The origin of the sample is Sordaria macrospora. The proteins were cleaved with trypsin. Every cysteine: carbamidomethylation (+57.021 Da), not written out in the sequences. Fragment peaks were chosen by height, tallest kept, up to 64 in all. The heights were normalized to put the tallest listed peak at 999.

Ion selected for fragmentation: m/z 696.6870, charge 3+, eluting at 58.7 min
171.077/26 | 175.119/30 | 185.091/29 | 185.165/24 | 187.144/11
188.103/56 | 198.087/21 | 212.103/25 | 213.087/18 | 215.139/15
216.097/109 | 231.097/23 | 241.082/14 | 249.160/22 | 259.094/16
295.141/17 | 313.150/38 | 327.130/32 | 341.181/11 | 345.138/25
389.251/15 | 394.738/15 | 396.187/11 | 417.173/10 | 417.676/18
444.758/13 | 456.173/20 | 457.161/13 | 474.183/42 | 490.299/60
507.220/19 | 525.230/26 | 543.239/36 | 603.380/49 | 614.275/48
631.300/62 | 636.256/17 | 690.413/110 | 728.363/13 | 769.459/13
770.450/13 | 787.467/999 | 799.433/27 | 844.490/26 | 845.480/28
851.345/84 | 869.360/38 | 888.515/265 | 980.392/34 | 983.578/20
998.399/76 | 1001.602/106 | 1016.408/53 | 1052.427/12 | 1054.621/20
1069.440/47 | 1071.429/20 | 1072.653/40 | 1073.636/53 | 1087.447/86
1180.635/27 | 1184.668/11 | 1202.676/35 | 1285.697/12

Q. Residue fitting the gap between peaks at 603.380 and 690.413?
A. A residue mass of 87.032, that of serine (S), matches the observed gap of 87.033.

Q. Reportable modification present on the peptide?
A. No, none.

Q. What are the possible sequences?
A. NTEEPNTTEALTPSLTLTR, 99%

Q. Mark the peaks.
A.
mz,ion
175.119,y1
185.091,internal PS
187.144,internal LT-CO
188.103,a2
198.087,b2-H2O
212.103,internal PN
213.087,internal TE-H2O
215.139,internal LT
216.097,b2
231.097,internal TE
241.082,internal EE-H2O
259.094,internal EE
295.141,internal PNT-H2O
313.150,internal PNT
327.130,b3-H2O
345.138,b3
389.251,y3
444.758,y8^2+
456.173,b4-H2O
457.161,b4-NH3
474.183,b4
490.299,y4
543.239,internal PNTTE
603.380,y5
614.275,internal PNTTEA
690.413,y6
769.459,y7-H2O
770.450,y7-NH3
787.467,y7
799.433,y15-NH3^2+
869.360,b8-H2O
888.515,y8
983.578,y9-H2O
998.399,b9-H2O
1001.602,y9
1016.408,b9
1054.621,y10-H2O
1069.440,b10-H2O
1072.653,y10
1087.447,b10
1184.668,y11-NH3
1285.697,y12-NH3

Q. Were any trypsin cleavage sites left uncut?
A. Count: 0.

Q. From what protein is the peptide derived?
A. Uncharacterized protein (SMACR_06908, A0A8S8ZZ83), residues 496 to 514.

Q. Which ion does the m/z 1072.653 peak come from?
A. The signal at m/z 1072.653 is annotated y10: the last 10 residues (ALTPSLTLTR), charge 1+.

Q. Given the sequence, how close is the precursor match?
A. Expected m/z 696.6867; deviation +0.4 ppm.